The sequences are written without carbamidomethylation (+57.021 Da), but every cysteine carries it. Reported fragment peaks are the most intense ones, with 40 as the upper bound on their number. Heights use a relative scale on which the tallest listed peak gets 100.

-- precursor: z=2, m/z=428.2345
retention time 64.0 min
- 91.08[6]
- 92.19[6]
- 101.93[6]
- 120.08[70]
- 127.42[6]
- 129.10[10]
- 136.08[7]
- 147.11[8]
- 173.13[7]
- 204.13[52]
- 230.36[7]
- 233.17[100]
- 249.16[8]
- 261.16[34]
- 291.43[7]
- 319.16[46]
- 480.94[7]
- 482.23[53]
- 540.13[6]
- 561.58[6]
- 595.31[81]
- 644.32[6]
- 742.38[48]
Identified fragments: immonium F 120.08 | y_1-H2O 129.10 | immonium Y 136.08 | y_1 147.11 | y_2 204.13 | a_2 233.17 | b_2 261.16 | y_3 319.16 | y_4 482.23 | y_5 595.31 | y_6 742.38
Ranking:
  IFIYDGK [near certain]
Modified residues: none | Calculated monoisotopic mass: 854.4538 Da | Mass error: +0.7 ppm | Intensity explained: 87% | Backbone bonds with an ion: 6 of 6 | Species: Hypsibius exemplaris | Measured neutral mass: 854.454 Da

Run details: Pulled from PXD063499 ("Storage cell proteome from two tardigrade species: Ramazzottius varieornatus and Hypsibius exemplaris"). The study's record names Ramazzottius varieornatus and Hypsibius exemplaris. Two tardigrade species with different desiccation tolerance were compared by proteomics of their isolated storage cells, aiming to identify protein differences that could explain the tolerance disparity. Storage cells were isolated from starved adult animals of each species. The sample: material: storage cells; treatment: starved 48 h. Digest: trypsin. Measured on Orbitrap Exploris 480 (HCD).